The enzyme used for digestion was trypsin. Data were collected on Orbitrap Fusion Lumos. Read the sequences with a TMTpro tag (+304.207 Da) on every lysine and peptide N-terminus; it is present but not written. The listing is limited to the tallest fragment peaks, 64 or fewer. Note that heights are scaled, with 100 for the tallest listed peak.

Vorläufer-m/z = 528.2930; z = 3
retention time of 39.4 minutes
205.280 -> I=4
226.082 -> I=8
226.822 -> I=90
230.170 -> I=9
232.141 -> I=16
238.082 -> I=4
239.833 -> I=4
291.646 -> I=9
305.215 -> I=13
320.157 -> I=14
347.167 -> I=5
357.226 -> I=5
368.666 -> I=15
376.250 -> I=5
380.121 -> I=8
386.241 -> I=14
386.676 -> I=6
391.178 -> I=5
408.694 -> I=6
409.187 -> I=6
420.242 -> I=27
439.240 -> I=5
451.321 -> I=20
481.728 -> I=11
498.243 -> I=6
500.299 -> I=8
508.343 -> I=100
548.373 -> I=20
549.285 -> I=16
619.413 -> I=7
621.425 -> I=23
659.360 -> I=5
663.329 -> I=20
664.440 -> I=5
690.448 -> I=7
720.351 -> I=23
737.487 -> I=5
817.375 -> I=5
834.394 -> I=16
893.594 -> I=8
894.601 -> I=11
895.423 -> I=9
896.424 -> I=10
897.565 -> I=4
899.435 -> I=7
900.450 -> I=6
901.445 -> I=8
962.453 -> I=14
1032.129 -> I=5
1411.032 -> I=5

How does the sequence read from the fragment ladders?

The precursor is at m/z 528.2930, its charge is 3+, and its neutral mass is 1581.857 Da.

y ladder, read from the C-terminal end, beginning with water plus a proton (19.018):
y1 451.321: +432.303 = K(+304.21)
y2 508.343: +57.022 = G
y3 621.425: +113.082 = L/I
Subtracting the last y ion from MH+: 961.44 = a gap of unknown composition

The b ions, taken from the N-terminus, build up from a proton (1.007):
b1 420.242: +419.235 = D with the terminal +304.21
b2 549.285: +129.043 = E
b3 663.329: +114.044 = N
b4 720.351: +57.022 = G
b5 834.394: +114.043 = N
b6 962.453: +128.059 = Q
(MH+ - H2O) less the final b ion: 602.40 = a gap of unknown composition

DENGNQIGK is the matched peptide, and its calculated mass is 1581.861 Da. Caveat: nothing in these steps tells L from I.

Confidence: very high
Labelled peaks: 451.321 y1, 508.343 y2, 621.425 y3, 420.242 b1, 549.285 b2, 663.329 b3, 720.351 b4, 834.394 b5, 962.453 b6, 817.375 b5-NH3, 305.215 tag ion